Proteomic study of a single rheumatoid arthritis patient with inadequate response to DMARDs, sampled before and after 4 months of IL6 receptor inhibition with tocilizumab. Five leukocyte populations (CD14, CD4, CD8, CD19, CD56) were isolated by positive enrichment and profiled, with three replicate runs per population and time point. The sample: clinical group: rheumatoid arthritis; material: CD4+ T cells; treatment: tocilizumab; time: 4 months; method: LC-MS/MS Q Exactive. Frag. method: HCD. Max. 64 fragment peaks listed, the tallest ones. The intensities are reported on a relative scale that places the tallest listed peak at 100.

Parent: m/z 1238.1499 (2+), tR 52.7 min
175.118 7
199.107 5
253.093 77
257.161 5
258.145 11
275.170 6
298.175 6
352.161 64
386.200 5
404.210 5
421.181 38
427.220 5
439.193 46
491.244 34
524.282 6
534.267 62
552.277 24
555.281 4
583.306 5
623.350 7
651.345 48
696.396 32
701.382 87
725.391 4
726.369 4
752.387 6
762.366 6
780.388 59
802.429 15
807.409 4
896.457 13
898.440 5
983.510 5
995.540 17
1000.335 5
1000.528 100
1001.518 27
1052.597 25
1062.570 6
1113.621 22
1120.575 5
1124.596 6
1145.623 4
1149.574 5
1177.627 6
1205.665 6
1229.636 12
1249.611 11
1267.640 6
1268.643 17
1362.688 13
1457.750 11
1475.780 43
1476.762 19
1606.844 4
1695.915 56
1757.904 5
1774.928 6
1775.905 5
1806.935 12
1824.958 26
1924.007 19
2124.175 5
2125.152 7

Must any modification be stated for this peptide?
No reportable modification.

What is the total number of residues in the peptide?
Peptide length = 22 residues.

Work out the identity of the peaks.
199.11 internal PT; 253.09 b2; 257.16 y2-H2O; 258.15 y2-NH3; 275.17 y2; 298.18 internal PIS; 352.16 b3; 386.20 y3-H2O; 404.21 y3; 421.18 b4-H2O; 427.22 internal PISE; 439.19 b4; 491.24 y4; 524.28 a5; 534.27 b5-H2O; 552.28 b5; 555.28 internal PISEQ; 583.31 internal PKDEI; 623.35 a6; 651.35 b6; 696.40 internal PKDEIL; 701.38 y6; 780.39 b7; 802.43 y7; 983.51 y9-NH3; 1000.53 y9; 1062.57 y19(2+); 1113.62 y10; 1120.58 b10; 1229.64 parent-NH3(2+); 1249.61 b11; 1362.69 b12; 1457.75 b13-H2O; 1475.78 b13; 1695.92 y15; 1757.90 b16-NH3; 1774.93 b16; 1806.94 y16-H2O; 1824.96 y16; 1924.01 y17

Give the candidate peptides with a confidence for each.
* DHVSIVEPKDEILPTTPISEQK	0.99